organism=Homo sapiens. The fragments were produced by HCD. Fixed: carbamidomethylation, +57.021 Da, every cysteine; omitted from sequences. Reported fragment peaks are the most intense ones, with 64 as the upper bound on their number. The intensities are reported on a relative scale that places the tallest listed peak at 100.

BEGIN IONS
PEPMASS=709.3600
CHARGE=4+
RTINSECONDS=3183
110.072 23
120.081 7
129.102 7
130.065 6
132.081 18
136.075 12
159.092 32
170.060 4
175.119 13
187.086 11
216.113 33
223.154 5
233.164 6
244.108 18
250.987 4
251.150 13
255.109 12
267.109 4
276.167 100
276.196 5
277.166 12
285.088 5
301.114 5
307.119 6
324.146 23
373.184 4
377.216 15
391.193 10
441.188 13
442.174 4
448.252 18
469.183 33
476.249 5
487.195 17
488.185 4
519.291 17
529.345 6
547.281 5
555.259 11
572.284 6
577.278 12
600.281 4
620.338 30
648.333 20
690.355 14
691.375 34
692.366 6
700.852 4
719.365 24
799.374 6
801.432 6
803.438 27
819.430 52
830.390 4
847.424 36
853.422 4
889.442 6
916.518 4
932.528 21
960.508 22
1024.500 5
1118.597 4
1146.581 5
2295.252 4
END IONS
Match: QSGMKPLTEGMRKNGTWLQATAATTR
Estimated confidence: fairly confident, 90%
Mods: none
Chemical formula: C119H200N38O38S2
Calculated mass: 2833.4327 Da
Mass error: -7.7 ppm
Ion assignments: 159.092 = immonium W, 175.119 = y1, 216.113 = y4-NH3²⁺, 255.109 = b3-H2O, 276.167 = y2, 377.216 = y3, 448.252 = y4, 519.291 = y5, 620.338 = y6, 691.375 = y7, 819.430 = y8, 1118.597 = y10